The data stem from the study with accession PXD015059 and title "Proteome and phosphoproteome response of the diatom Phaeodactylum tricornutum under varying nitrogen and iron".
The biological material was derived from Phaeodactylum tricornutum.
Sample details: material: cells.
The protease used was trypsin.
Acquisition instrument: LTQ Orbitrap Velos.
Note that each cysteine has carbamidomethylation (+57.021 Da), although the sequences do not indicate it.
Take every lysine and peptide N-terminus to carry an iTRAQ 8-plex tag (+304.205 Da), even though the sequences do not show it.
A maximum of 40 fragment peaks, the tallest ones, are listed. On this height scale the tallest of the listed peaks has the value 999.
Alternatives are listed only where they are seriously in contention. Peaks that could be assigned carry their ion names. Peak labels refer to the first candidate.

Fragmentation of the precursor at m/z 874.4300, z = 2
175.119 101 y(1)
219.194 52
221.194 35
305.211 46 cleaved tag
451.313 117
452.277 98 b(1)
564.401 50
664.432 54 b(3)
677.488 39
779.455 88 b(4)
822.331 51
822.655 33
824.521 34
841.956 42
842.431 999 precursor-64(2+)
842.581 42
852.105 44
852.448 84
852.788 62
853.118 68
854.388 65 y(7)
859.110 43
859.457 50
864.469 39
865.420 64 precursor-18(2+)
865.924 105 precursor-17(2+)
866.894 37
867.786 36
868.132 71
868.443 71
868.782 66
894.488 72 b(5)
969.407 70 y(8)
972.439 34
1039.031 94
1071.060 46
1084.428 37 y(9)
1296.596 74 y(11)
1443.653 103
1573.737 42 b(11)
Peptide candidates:
1) FLVDDM[Oxidation]GFNVDR	0.90
Calculated mass: 1746.8554 Da
Precursor error: -5.7 ppm
Intensity explained: 57%
Bonds covered: 5 of 11
Protein match: Flap endonuclease 1 (FEN1, B7G7Y7)
Location: 350-361
Observed mass: 1746.845 Da